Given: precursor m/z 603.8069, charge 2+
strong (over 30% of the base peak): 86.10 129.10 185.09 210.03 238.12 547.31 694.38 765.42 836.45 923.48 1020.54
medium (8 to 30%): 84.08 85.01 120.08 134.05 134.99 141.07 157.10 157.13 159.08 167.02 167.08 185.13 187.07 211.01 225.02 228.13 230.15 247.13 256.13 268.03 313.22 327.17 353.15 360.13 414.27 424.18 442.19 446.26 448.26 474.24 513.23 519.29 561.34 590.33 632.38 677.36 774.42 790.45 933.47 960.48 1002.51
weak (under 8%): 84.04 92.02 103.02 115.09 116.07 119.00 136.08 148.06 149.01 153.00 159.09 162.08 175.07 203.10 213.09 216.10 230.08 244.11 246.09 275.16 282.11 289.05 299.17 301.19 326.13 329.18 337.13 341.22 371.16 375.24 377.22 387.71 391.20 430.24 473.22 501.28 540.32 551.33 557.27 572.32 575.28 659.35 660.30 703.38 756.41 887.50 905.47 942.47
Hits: {"ADPSAAFTKALD": "99%"}
Mods: none | Precursor mass error: +5.3 ppm | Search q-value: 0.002 | Protein match: Peroxiredoxin-5 (GEV33_002862, A0A8J6HSB9) | Precursor neutral mass: 1205.599 Da | Order taken from the database: A1-D2, K9-A10
Peak annotations: {"86.10": "immonium L/I", "1020.54": "y10", "694.38": "y6", "765.42": "y7", "185.09": "internal-PS", "836.45": "y8", "923.48": "y9", "547.31": "y5", "157.10": "internal-PS-CO", "256.13": "a3", "960.48": "b10", "187.07": "b2", "327.17": "internal-PSAA", "247.13": "y2", "446.26": "y4", "159.08": "a2", "84.08": "immonium K-NH3", "513.23": "b6", "442.19": "b5", "167.08": "internal-PS-H2O", "120.08": "immonium F", "230.15": "internal-TK", "134.05": "y1", "424.18": "b5-H2O", "448.26": "internal-AFTK", "185.13": "internal-AL", "157.13": "internal-AL-CO", "353.15": "b4-H2O", "474.24": "internal-PSAAF", "414.27": "internal-TKAL", "313.22": "internal-KAL", "575.28": "internal-PSAAFT", "660.30": "b7", "371.16": "b4", "213.09": "internal-DP", "377.22": "internal-FTK", "942.47": "b10-H2O", "301.19": "internal-TKA", "391.20": "internal-AAFT", "905.47": "y9-H2O"}

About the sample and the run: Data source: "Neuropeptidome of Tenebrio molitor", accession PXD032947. The sample was sourced from Tenebrio molitor. Sample preparation did not include digestion with a protease. Spectra from Q Exactive.